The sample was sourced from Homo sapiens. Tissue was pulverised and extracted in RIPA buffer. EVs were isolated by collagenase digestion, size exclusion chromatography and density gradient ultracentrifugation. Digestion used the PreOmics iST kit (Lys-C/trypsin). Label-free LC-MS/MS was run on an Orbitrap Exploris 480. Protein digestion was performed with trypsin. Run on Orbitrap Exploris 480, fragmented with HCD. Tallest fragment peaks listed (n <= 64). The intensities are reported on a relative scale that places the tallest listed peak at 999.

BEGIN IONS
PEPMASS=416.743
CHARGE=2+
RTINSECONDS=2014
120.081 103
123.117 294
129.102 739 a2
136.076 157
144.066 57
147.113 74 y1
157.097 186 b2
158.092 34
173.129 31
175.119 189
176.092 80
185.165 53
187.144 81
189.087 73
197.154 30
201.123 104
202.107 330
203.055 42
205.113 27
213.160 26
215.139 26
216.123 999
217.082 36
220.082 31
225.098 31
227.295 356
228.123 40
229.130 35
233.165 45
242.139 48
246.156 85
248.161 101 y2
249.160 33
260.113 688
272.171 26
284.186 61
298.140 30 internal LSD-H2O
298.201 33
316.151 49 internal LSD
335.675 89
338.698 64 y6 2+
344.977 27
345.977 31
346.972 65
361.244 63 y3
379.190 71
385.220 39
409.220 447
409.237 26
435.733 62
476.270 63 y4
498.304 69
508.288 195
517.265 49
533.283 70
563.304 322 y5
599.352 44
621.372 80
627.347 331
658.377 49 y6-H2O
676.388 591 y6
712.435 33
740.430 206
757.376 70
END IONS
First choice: GVLSDLTK
Estimated confidence: high
PTMs: none
Theoretical neutral mass: 831.4702 Da
Bond coverage: 6 of 7
Observed mass: 831.471 Da
Order not shown by the fragments: G1-V2
Probable second peptide in the scan: VRELELVYAR [z=3] - y1 (175.12), y2 (246.16), b3 (385.22), y3 (409.22), b4 (498.30), y4 (508.29), y5 (621.37), b5 (627.35), b6 (740.43)